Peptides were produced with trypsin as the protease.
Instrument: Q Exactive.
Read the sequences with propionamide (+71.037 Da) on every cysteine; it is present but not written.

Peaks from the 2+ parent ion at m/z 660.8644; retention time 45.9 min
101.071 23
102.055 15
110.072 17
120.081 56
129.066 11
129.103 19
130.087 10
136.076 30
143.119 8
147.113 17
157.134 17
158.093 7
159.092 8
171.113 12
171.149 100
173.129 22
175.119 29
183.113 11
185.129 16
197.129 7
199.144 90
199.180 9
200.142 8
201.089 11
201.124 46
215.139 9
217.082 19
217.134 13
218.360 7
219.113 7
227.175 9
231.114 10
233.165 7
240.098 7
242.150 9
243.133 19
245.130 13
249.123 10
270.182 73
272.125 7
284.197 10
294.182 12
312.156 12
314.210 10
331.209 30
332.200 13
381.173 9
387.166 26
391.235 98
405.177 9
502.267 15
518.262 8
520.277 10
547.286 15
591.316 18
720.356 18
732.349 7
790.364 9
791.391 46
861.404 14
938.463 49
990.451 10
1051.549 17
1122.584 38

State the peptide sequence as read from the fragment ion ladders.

Charge 2+ and m/z 660.8644 put the neutral mass of the precursor at 1319.714 Da.

y fragments, read from the C-terminus, starting with one water and one proton (19.018):
y1 147.113: +128.095 = K
y2 294.182: +147.069 = F
y3 391.235: +97.053 = P
y4 520.277: +129.042 = E
y5 591.316: +71.039 = A
y6 720.356: +129.040 = E
y7 791.391: +71.035 = A
y8 938.463: +147.072 = F
y9 1051.549: +113.086 = L/I
y10 1122.584: +71.035 = A
Gap between the last y ion and the whole peptide (MH+): 198.14 = tentatively V + V

With a proton (1.007) as the starting point, the b ladder from the N-terminus reads:
b2 199.144: +198.137 = tentatively V + V
b3 270.182: +71.038 = A

The steps fix [198.137]ALFAEAEPFK, where a mass stands for residues that they leave open. L = Leu or Ile.

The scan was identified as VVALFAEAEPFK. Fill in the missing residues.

- VV: calculated 198.137, observed 198.137
Total: 1319.713 Da calculated, 1319.714 Da from the precursor.

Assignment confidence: confident
Interpreted peaks:
m/z 171.149: a2
m/z 391.235: y3
m/z 199.144: b2
m/z 270.182: b3
m/z 120.081: immonium F
m/z 938.463: y8
m/z 791.391: y7
m/z 1122.584: y10
m/z 129.103: y1-H2O
m/z 720.356: y6
m/z 591.316: y5
m/z 147.113: y1
m/z 1051.549: y9
m/z 157.134: internal AL-CO
m/z 185.129: internal AL
m/z 502.267: y4-H2O
m/z 102.055: immonium E
m/z 245.130: internal PF
m/z 217.134: internal PF-CO
m/z 332.200: internal ALF
m/z 171.113: internal VA
m/z 294.182: y2
m/z 201.089: internal AE
m/z 520.277: y4
m/z 130.087: y1-NH3
m/z 284.197: internal VAL
m/z 143.119: internal VA-CO
m/z 272.125: internal AEA
m/z 219.113: internal FA